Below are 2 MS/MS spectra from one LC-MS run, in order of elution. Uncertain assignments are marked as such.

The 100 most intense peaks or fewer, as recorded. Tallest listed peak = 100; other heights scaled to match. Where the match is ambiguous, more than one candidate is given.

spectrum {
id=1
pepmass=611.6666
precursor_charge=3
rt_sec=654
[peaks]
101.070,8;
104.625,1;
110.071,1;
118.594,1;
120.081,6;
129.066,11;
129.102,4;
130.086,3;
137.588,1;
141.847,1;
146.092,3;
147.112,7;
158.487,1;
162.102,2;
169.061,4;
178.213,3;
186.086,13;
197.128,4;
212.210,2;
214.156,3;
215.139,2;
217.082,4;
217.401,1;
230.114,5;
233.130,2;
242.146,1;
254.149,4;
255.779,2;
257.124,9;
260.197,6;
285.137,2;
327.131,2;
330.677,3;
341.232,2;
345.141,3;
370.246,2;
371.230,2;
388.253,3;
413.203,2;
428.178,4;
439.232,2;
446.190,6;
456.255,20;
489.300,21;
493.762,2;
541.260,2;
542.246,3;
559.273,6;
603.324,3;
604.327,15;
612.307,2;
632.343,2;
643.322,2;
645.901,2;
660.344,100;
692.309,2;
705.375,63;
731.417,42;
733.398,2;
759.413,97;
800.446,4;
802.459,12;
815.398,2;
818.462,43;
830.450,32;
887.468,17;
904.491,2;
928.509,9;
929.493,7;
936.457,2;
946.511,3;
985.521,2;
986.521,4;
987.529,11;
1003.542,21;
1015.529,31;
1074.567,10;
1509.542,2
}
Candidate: unknown

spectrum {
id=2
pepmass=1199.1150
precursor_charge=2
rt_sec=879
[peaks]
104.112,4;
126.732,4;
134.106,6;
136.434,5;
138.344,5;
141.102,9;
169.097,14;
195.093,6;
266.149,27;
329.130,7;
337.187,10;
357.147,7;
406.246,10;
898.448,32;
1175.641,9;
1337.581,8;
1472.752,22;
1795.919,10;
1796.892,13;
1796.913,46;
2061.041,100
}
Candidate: APPAPPAPPEPEAPTTFC(cam)ALLPR
Est. probability: 0.90
Modifications: carbamidomethylation on C18; Calculated mass: 2396.2199 Da; Backbone bonds with an ion: 5 of 22; Order not shown by the fragments: A1-P2, P5-A7, P8-E10, P11-R23
Peak identities: 1472.752 is y13 | 898.448 is y16^2 | 2061.041 is y19 | 169.097 is b2 | 266.149 is b3 | 337.187 is b4 | 141.102 is a2

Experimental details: Cleavage enzyme: trypsin. The spectra were recorded on Orbitrap Fusion Lumos.